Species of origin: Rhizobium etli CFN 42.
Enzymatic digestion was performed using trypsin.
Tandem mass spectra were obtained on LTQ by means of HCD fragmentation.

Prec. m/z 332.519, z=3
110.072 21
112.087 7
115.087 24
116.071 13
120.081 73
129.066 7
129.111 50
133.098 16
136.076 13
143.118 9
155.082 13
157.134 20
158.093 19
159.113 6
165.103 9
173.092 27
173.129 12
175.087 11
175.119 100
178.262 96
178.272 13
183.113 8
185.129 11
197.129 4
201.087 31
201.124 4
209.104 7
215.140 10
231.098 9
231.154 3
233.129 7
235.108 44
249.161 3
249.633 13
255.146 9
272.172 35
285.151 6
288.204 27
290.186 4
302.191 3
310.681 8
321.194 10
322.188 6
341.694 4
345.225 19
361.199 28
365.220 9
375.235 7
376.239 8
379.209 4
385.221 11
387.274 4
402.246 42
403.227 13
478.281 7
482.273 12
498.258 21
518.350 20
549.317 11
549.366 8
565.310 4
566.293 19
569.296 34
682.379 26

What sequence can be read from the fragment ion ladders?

The precursor appears at m/z 332.519 with charge 3+; its neutral mass is 994.535 Da.

y series, read from the C-terminus, starting from water plus a proton (19.018):
y1 175.119: +156.101 = R
y2 361.199: +186.080 = W
y3 498.258: +137.059 = H
y4 569.296: +71.038 = A
y5 682.379: +113.083 = L/I
Remainder from the last y ion to MH+: 313.16 = a gap, left open

These singly charged ions give only part of the sequence: [313.16 Da]LAHWR. Mass does not tell L from I, so L stands for either.

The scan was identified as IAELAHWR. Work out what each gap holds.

IAE accounts for the 313.16 gap (calc. 313.164).
Total: 994.535 Da calculated, 994.535 Da from the precursor.

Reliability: confident
Labelled peaks:
110.072	immonium H
112.087	immonium R-NH3
157.134	a2
158.093	y1-NH3
175.119	y1
185.129	b2
249.633	y3^2
285.151	y4^2
322.188	internal LAH
341.694	y5^2
361.199	y2
498.258	y3
569.296	y4
682.379	y5